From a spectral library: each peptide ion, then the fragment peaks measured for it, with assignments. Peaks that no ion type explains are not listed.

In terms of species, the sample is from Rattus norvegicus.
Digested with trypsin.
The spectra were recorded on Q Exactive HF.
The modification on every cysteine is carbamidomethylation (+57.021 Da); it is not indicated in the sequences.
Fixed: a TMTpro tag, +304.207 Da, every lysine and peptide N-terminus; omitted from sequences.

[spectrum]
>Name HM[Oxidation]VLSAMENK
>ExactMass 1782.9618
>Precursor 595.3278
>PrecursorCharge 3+
110.071=34 immonium H
221.640=18 b1++
305.214=21 cleaved tag
414.278=7 a1+
442.273=38 b1+
451.320=28 y1+
525.311=15 b2-CH4SO+
548.336=2 y2-NH3+
565.363=19 y2+
589.308=100 b2+
624.379=10 b3-CH4SO+
660.382=29 a3+
676.393=3 y3-H2O+
688.377=43 b3+
694.406=15 y3+
773.466=5 a4+
801.461=11 b4+
824.495=4 b5-CH4SO+
825.444=3 y4+
870.482=21 b5-H2O+
888.493=5 b5+
941.520=5 b6-H2O+
983.513=3 y6+
How sure: 0.99